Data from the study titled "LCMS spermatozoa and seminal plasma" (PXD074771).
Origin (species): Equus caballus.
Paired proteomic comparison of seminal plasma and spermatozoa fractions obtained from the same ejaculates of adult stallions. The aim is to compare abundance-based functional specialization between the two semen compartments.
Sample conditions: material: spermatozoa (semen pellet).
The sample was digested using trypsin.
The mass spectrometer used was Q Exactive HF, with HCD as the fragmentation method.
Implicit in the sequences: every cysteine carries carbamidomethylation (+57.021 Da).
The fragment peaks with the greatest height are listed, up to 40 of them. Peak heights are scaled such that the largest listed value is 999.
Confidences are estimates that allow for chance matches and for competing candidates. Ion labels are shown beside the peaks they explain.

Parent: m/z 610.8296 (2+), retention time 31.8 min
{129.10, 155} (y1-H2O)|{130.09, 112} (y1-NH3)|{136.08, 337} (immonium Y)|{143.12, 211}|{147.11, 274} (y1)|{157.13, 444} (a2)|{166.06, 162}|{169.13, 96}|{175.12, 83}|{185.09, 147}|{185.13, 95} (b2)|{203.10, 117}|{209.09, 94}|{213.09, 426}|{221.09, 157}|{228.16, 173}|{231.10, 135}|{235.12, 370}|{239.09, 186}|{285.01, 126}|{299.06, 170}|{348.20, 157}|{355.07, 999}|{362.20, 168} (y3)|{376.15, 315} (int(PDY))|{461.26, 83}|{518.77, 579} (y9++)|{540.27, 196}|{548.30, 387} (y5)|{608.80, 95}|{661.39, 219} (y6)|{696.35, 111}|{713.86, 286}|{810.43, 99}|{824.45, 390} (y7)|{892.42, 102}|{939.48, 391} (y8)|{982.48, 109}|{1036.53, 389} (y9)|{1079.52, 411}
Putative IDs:
* AIPDYISVSQK	0.99
Modified residues: none; Precursor error: -0.2 ppm; Intensity explained: 45%; Bonds covered: 7 of 10; Source protein: ATPase H+ transporting V1 subunit E2 (ATP6V1E2, F6ZMJ5); Protein positions: 151-161; Precursor neutral mass: 1219.645 Da